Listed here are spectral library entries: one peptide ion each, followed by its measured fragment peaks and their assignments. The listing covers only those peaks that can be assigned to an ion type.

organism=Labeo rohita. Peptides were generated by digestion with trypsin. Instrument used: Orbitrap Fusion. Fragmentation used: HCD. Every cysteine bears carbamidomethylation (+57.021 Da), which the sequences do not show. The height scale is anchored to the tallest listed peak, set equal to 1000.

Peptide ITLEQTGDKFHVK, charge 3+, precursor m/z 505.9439
(101.070 66) (imm(Q))
(110.070 75) (imm(H))
(120.079 44) (imm(F))
(129.101 134) (y1-H2O+)
(130.085 84) (y1-NH3+)
(147.111 208) (y1+)
(187.142 1000) (a2+)
(197.127 128) (b2-H2O+)
(215.137 648) (b2+)
(240.096 85) (internal EQ-H2O)
(243.132 141) (internal LE)
(246.179 205) (y2+)
(258.106 78) (internal EQ)
(344.179 78) (internal TLE)
(371.189 57) (internal LEQ)
(383.237 128) (y3+)
(466.249 47) (y8++)
(521.273 137) (y9-H2O++)
(521.767 230) (y9-NH3++)
(585.794 256) (y10-H2O++)
(594.799 332) (y10++)
(642.332 53) (y11-H2O++)
(651.341 479) (y11++)
(658.398 120) (y5+)
(692.858 78) (y12-H2O++)
(693.351 86) (y12-NH3++)
(701.864 550) (y12++)
(773.421 46) (y6+)
(830.444 251) (y7+)
(931.490 356) (y8+)
(1041.535 42) (y9-H2O+)
(1042.515 170) (y9-NH3+)
(1059.548 126) (y9+)
(1170.576 49) (y10-H2O+)
(1188.588 169) (y10+)
P(correct): 0.99

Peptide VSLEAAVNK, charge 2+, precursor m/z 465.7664
(129.100 414) (y1-H2O+)
(130.084 124) (y1-NH3+)
(143.079 85) (internal AA)
(147.110 443) (y1+)
(159.110 743) (a2+)
(169.095 104) (b2-H2O+)
(173.126 410) (internal SL-CO)
(187.105 564) (b2+)
(201.120 272) (internal SL)
(215.136 234) (internal LE-CO)
(242.148 71) (internal AAV)
(243.132 233) (internal LE)
(244.126 195) (y2-NH3+)
(254.110 72) (internal EAA-H2O)
(261.152 860) (y2+)
(272.120 290) (internal EAA)
(282.177 205) (b3-H2O+)
(314.168 167) (internal LEA)
(330.162 112) (internal SLE)
(343.194 107) (y3-NH3+)
(360.220 420) (y3+)
(371.187 82) (internal EAAV)
(385.204 159) (internal LEAA)
(401.201 106) (internal SLEA)
(431.255 339) (y4+)
(502.293 937) (y5+)
(571.304 69) (b6+)
(613.326 173) (y6-H2O+)
(614.316 100) (y6-NH3+)
(631.335 882) (y6+)
(744.419 784) (y7+)
(813.441 78) (y8-H2O+)
(814.429 78) (y8-NH3+)
(831.449 1000) (y8+)
P(correct): 0.99

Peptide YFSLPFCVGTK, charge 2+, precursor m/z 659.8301
(120.080 319) (imm(F))
(129.101 221) (y1-H2O+)
(130.086 56) (y1-NH3+)
(136.074 815) (imm(Y))
(147.112 109) (y1+)
(283.142 808) (a2+)
(311.136 313) (b2+)
(380.157 342) (b3-H2O+)
(398.168 243) (b3+)
(404.246 136) (y4+)
(404.701 92) (y7++)
(405.153 89) (internal PFC)
(711.348 88) (y6+)
(808.394 1000) (y7+)
(1008.501 572) (y9+)
P(correct): 0.99

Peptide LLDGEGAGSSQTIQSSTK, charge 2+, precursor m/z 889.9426
(129.101 101) (y1-H2O+)
(147.112 86) (y1+)
(173.054 53) (internal DG)
(187.070 98) (internal GE)
(199.179 617) (a2+)
(227.174 269) (b2+)
(244.091 83) (internal GEG)
(248.159 104) (y2+)
(286.138 75) (internal LDG)
(302.096 260) (internal DGE)
(315.128 49) (internal GEGA)
(335.190 172) (y3+)
(342.200 202) (b3+)
(359.117 94) (internal DGEG)
(399.221 56) (b4+)
(415.179 209) (internal LDGE)
(422.222 435) (y4+)
(500.268 80) (a5+)
(510.254 45) (b5-H2O+)
(528.264 77) (b5+)
(532.269 82) (y5-H2O+)
(533.256 132) (y5-NH3+)
(550.280 461) (y5+)
(628.323 65) (a7+)
(638.310 55) (b7-H2O+)
(656.322 72) (b7+)
(663.363 201) (y6+)
(764.409 260) (y7+)
(875.444 41) (y8-NH3+)
(880.928 73) (p-H2O++)
(881.428 119) (p-NH3++)
(892.467 128) (y8+)
(979.496 361) (y9+)
(1066.527 281) (y10+)
(1105.537 70) (y11-H2O+)
(1106.530 90) (y11-NH3+)
(1123.549 1000) (y11+)
(1194.586 271) (y12+)
(1233.593 51) (y13-H2O+)
(1234.589 72) (y13-NH3+)
(1251.607 715) (y13+)
(1380.644 78) (y14+)
(1381.649 79) (y14+ iso1)
(1437.669 139) (y15+)
(1438.671 152) (y15+ iso1)
(1552.694 186) (y16+)
(1553.696 247) (y16+ iso1)
P(correct): 0.99

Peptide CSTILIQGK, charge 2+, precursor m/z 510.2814
(101.070 67) (imm(Q))
(129.101 335) (y1-H2O+)
(130.085 86) (y1-NH3+)
(133.042 496) (a1+)
(147.112 184) (y1+)
(186.122 72) (y2-H2O+)
(187.143 158) (internal TI-CO)
(197.127 69) (internal TI-H2O)
(199.179 111) (internal IL-CO)
(204.133 499) (y2+)
(215.138 149) (internal TI)
(220.074 624) (a2+)
(227.174 148) (internal IL)
(230.058 174) (b2-H2O+)
(242.148 86) (internal IQ)
(248.068 403) (b2+)
(284.159 69) (internal STI-H2O)
(302.170 50) (internal STI)
(314.180 284) (y3-H2O+)
(315.165 409) (y3-NH3+)
(328.221 198) (internal TIL)
(331.105 519) (b3-H2O+)
(332.191 671) (y3+)
(349.115 324) (b3+)
(355.231 97) (internal LIQ)
(412.253 100) (internal LIQG)
(415.252 88) (internal STIL)
(434.204 73) (a4+)
(441.305 59) (internal TILI)
(444.188 150) (b4-H2O+)
(445.274 615) (y4+)
(462.200 65) (b4+)
(501.273 120) (p-H2O++)
(557.273 101) (b5-H2O+)
(558.358 1000) (y5+)
(575.279 61) (b5+)
(671.441 493) (y6+)
(754.475 48) (y7-H2O+)
(772.487 648) (y7+)
(859.519 299) (y8+)
P(correct): 0.99

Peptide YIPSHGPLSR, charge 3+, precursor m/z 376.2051
(110.070 435) (imm(H))
(127.085 23) (internal GP-CO)
(136.074 1000) (imm(Y))
(155.080 27) (internal GP)
(157.096 61) (internal PS-CO)
(158.091 45) (y1-NH3+)
(167.091 32) (internal HG-CO)
(175.117 202) (y1+)
(185.091 30) (internal PS)
(195.086 122) (internal HG)
(197.102 41) (internal SH-CO)
(207.086 25) (internal SH-H2O)
(225.096 126) (internal SH)
(245.123 24) (y2-NH3+)
(249.158 444) (a2+)
(259.138 75) (b2-H2O+)
(262.149 45) (y2+)
(277.153 38) (b2+)
(282.118 23) (internal SHG)
(333.685 280) (y6++)
(425.727 54) (y8++)
(455.259 24) (y4-NH3+)
(472.284 223) (y4+)
(512.281 48) (y5-NH3+)
(529.305 644) (y5+)
(666.362 107) (y6+)
(753.392 141) (y7+)
P(correct): 0.99